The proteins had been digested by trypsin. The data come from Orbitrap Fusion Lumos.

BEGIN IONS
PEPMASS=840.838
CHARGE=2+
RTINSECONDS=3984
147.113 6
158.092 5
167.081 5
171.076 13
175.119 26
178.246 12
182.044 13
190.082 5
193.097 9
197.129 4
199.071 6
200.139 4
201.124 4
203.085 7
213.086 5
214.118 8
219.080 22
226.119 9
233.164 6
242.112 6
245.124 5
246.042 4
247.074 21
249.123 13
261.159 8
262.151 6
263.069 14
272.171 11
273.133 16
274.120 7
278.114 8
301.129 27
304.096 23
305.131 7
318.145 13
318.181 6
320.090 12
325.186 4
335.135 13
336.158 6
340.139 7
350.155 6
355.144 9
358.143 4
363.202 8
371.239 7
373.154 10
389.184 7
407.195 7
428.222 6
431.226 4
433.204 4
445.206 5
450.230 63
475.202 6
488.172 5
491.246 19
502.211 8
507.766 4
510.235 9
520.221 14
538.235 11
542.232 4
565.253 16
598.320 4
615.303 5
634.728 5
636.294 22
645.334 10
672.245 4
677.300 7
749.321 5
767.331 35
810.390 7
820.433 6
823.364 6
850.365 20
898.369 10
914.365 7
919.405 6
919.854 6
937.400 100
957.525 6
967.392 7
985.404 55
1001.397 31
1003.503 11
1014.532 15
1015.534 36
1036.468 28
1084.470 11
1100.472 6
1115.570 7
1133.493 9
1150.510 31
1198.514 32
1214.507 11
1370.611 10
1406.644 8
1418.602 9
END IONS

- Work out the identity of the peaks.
  158.09: y1-NH3+; 175.12: y1+; 199.07: b2-CH4SO+; 245.12: y2-NH3+; 262.15: y2+; 263.07: b2+; 318.15: int VSM; 320.09: b3+; 335.14: int GYN; 363.20: y3+; 433.20: y4-NH3+; 450.23: y4+; 565.25: y5+; 636.29: y6+; 749.32: y7-H2O+; 767.33: y7+; 898.37: y8+; 967.39: y9-H2O+; 985.40: y9+; 1084.47: y10+; 1198.51: y11+; 1418.60: y13+

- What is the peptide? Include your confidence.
  DM[Oxidation]GYNVSMMADSTSR
How sure: 99%

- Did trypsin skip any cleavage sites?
  None.